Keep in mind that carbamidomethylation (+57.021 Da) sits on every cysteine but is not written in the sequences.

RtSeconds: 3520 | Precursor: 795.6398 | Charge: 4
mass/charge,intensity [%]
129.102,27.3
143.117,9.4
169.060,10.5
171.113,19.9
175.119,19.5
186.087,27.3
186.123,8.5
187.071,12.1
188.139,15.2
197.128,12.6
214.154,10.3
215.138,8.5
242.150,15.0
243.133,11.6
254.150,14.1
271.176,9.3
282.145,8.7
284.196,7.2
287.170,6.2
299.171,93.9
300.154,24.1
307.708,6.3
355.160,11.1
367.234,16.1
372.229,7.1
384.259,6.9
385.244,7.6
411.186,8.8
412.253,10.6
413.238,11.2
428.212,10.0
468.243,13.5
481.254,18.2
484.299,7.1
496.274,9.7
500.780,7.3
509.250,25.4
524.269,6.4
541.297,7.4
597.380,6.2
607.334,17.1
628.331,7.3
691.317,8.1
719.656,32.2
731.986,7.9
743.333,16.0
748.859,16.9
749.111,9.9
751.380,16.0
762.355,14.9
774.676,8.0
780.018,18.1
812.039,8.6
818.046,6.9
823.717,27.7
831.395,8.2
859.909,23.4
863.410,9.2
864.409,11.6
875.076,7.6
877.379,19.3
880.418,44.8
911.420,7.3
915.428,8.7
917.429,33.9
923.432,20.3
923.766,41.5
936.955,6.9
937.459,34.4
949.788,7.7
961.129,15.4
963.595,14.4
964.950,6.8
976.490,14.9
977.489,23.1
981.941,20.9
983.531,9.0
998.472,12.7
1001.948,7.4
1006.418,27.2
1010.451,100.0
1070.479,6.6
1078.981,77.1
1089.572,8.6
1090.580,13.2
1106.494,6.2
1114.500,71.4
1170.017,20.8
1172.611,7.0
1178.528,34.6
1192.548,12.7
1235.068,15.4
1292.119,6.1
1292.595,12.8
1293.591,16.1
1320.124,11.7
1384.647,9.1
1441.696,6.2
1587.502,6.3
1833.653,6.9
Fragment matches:
175.119  y1 +R
307.708  y5 2+
372.229  y6 2+ +E
500.780  y8 2+ +QE
607.334  y11 2+ +GGV
751.380  y14 2+ +GAC
831.395  y15 2+ +C
859.909  y16 2+ +G
981.941  y18 2+ +DE
1010.451  y19 2+ +G
1078.981  y20 2+ +H
719.656  y20 3+
1114.500  y21 2+ +A
743.333  y21 3+
1178.528  y22 2+ +Q
1235.068  y23 2+ +L
823.717  y23 3+
1320.124  y25 2+ +GL
880.418  y25 3+
1384.647  y26 2+ +E
923.432  y26 3+
961.129  y27 3+ +L
171.113  b2 +LG
299.171  b3 +Q
412.253  b4 +L
541.297  b5 +E
484.299  y4-NH3
597.380  y5-NH3
983.531  y8-NH3
915.428  y17-H2O 2+
1170.017  y22-NH3 2+
282.145  b3-NH3
524.269  b5-NH3
143.117  a2
271.176  a3
384.259  a4
169.060  int(EG-H2O)
186.087  int(GQ)
187.071  int(EG)
214.154  int(QL-CO)
215.138  int(LE-CO)
242.150  int(QL)
243.133  int(LE)
284.196  int(GLL)
300.154  int(LEG)
413.238  int(LEGL)
428.212  int(GQLE)
923.766  y26 3+ isotope
First choice: LGQLEGLLQAHGDEGCGACGGVQEELGRLR
Assignment confidence: very strong
Formula: C130H215N43O46S2; Calculated mass: 3178.5248 Da; Precursor mass error: +1.7 ppm; Backbone bonds with an ion: 18 of 29; Source protein: EMILIN-1 (EMILIN1, Q9Y6C2); Observed mass: 3178.530 Da

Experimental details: The material is from Homo sapiens. Conditions of this sample: clinical group: histologically normal; time: fetal; material: ovary; extract: basic reversed-phase peptide fractionation; method: basic reversed-phase fractionation, LTQ Orbitrap Elite; fraction: 20. Enzyme used for proteolysis: trypsin. Peptides were fragmented with HCD.